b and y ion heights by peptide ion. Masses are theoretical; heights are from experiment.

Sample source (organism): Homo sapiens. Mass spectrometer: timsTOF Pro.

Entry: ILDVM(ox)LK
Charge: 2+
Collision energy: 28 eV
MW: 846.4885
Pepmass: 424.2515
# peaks
260.197, 64 [y2]
407.232, 93 [y3]
506.301, 98 [y4]
588.306, 45 [b5]
621.328, 100 [y5]
734.412, 69 [y6]

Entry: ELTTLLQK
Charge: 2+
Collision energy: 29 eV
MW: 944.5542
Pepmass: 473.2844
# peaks
243.134, 27 [b2]
275.171, 36 [y2]
388.255, 66 [y3]
445.229, 15 [b4]
501.340, 90 [y4]
558.313, 34 [b5]
602.387, 79 [y5]
703.435, 100 [y6]
816.519, 32 [y7]

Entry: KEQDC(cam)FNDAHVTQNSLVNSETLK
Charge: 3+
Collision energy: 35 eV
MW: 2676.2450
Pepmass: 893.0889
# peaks
361.245, 100 [y3]
490.287, 46 [y4]
501.230, 61 [b4]
577.319, 23 [y5]
616.828, 56 [y11++]
623.251, 78 [b10++]
672.786, 54 [b11++]
691.362, 97 [y6]
723.309, 48 [b12++]
785.415, 99 [y14++]
787.339, 26 [b13++]
820.934, 54 [y15++]
844.360, 52 [b14++]
887.876, 24 [b15++]
935.469, 59 [y17++]
944.418, 80 [b16++]
993.952, 53 [b17++]
1009.003, 54 [y18++]
1037.399, 37 [b8]
1089.018, 72 [y19++]
1104.589, 21 [y10]
1108.436, 39 [b9]
1159.011, 10 [b20++]
1209.535, 52 [b21++]
1232.648, 43 [y11]
1266.077, 96 [b22++]
1333.696, 51 [y12]

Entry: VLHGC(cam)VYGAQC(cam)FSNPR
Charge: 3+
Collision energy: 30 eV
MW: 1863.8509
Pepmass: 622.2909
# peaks
272.172, 19 [y2]
284.139, 55 [b5++]
350.219, 22 [b3]
386.215, 44 [y3]
407.240, 42 [b4]
443.716, 56 [b8++]
454.706, 19 [y7++]
473.247, 67 [y4]
479.234, 46 [b9++]
543.263, 38 [b10++]
567.271, 47 [b5]
600.267, 38 [y10++]
620.315, 100 [y5]
666.339, 40 [b6]
780.346, 96 [y6]
829.403, 40 [b7]
886.424, 47 [b8]
908.404, 38 [y7]
957.461, 27 [b9]
979.441, 26 [y8]
1036.463, 23 [y9]
1085.520, 23 [b10]
1199.526, 46 [y10]
1245.550, 7 [b11]

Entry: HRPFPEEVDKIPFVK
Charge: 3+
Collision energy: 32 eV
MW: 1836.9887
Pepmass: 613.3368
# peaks
246.181, 41 [y2]
269.648, 46 [b4++]
294.167, 58 [b2]
318.174, 39 [b5++]
366.244, 42 [y6++]
382.696, 46 [b6++]
391.220, 66 [b3]
393.250, 51 [y3]
447.217, 83 [b7++]
473.292, 38 [y8++]
490.302, 100 [y4]
496.751, 35 [b8++]
537.813, 36 [y9++]
538.288, 56 [b4]
554.265, 52 [b9++]
603.386, 38 [y5]
618.312, 30 [b10++]
650.861, 32 [y11++]
674.854, 44 [b11++]
723.380, 42 [b12++]
724.395, 19 [y12++]
731.481, 35 [y6]
764.384, 40 [b6]
772.922, 39 [y13++]
796.915, 31 [b13++]
846.449, 57 [b14++]
846.508, 37 [y7]
893.426, 40 [b7]
945.577, 33 [y8]
992.495, 12 [b8]
1074.619, 36 [y9]
1107.522, 32 [b9]
1235.617, 11 [b10]

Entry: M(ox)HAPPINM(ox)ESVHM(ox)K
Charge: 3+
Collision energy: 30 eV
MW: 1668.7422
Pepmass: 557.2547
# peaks
285.102, 85 [b2]
294.148, 36 [y2]
309.157, 31 [y5++]
356.139, 100 [b3]
431.207, 50 [y3]
453.191, 26 [b4]
530.276, 71 [y4]
550.244, 58 [b5]
609.286, 53 [y10++]
617.308, 46 [y5]
620.278, 39 [b11++]
657.813, 73 [y11++]
693.331, 18 [y12++]
746.350, 44 [y6]
777.371, 71 [b7]
1007.428, 55 [y8]

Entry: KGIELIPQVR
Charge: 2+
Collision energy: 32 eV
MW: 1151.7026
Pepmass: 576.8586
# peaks
402.246, 12 [y3]
428.250, 4 [b4]
499.299, 100 [y4]
541.334, 40 [b5]
612.383, 20 [y5]
654.419, 23 [b6]
725.467, 44 [y6]
854.509, 28 [y7]
879.530, 3 [b8]
967.594, 16 [y8]
978.598, 14 [b9]
1024.615, 17 [y9]

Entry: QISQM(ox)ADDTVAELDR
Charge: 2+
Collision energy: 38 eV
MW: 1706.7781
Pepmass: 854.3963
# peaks
242.150, 27 [b2]
290.146, 54 [y2]
329.182, 36 [b3]
403.230, 100 [y3]
457.241, 20 [b4]
532.273, 66 [y4]
603.310, 58 [y5]
604.276, 31 [b5]
675.313, 27 [b6]
702.378, 82 [y6]
790.340, 15 [b7]
803.426, 41 [y7]
905.367, 24 [b8]
918.453, 19 [y8]
1033.480, 13 [y9]
1104.517, 34 [y10]
1105.483, 24 [b10]
1251.552, 30 [y11]
1305.563, 24 [b12]
1379.611, 11 [y12]
1466.643, 13 [y13]

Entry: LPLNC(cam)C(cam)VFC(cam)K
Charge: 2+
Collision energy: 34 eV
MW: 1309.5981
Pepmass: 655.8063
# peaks
211.144, 27 [b2]
307.143, 100 [y2]
324.228, 30 [b3]
438.271, 21 [b4]
454.212, 64 [y3]
553.280, 28 [y4]
598.302, 15 [b5]
713.311, 27 [y5]
758.332, 49 [b6]
857.401, 24 [b7]
873.342, 24 [y6]
987.385, 81 [y7]
1004.469, 18 [b8]
1100.469, 56 [y8]
1164.500, 21 [b9]
1197.521, 25 [y9]

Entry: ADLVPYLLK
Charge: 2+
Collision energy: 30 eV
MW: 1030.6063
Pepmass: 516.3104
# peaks
300.155, 72 [b3]
373.281, 18 [y3]
399.224, 18 [b4]
536.344, 23 [y4]
633.397, 100 [y5]
732.465, 53 [y6]
845.549, 55 [y7]
960.576, 30 [y8]

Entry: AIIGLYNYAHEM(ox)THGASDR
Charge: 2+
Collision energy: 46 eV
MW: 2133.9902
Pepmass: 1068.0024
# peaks
290.146, 92 [y2]
355.234, 73 [b4]
448.215, 55 [y4]
468.318, 100 [b5]
505.237, 67 [y5]
631.381, 35 [b6]
642.295, 67 [y6]
743.343, 76 [y7]
745.424, 71 [b7]
908.488, 63 [b8]
979.525, 33 [b9]
1019.421, 36 [y9]
1116.584, 49 [b10]
1156.480, 49 [y10]
1227.517, 13 [y11]
1493.709, 43 [b13]
1667.687, 36 [y14]

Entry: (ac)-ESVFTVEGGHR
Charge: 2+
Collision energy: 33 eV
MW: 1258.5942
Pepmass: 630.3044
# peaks
259.092, 26 [b2]
312.178, 10 [y2]
358.161, 54 [b3]
369.199, 10 [y3]
426.221, 37 [y4]
505.229, 10 [b4]
555.263, 56 [y5]
606.277, 11 [b5]
654.332, 59 [y6]
705.345, 4 [b6]
755.379, 100 [y7]
902.448, 38 [y8]
1001.516, 17 [y9]
1085.490, 18 [b10]
1088.548, 6 [y10]

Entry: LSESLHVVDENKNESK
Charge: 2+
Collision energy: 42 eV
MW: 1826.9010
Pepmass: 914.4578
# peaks
417.198, 59 [b4]
477.230, 69 [y4]
530.282, 44 [b5]
605.325, 54 [y5]
667.341, 100 [b6]
719.368, 30 [y6]
766.409, 62 [b7]
848.411, 26 [y7]
865.478, 11 [b8]
963.438, 47 [y8]
980.505, 90 [b9]
1062.506, 43 [y9]
1109.547, 33 [b10]
1161.575, 26 [y10]
1223.590, 11 [b11]
1298.634, 22 [y11]
1351.685, 12 [b12]
1411.718, 22 [y12]
1465.728, 12 [b13]

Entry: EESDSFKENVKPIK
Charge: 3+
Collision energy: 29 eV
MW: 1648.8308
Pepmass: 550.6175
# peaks
259.092, 21 [b2]
260.197, 50 [y2]
357.250, 92 [y3]
478.300, 7 [y8++]
485.345, 100 [y4]
551.835, 56 [y9++]
584.413, 25 [y5]
595.351, 47 [y10++]
652.864, 94 [y11++]
696.380, 75 [y12++]
698.456, 43 [y6]
760.901, 28 [y13++]
823.347, 28 [b7]
827.499, 53 [y7]
952.389, 38 [b8]
955.594, 16 [y8]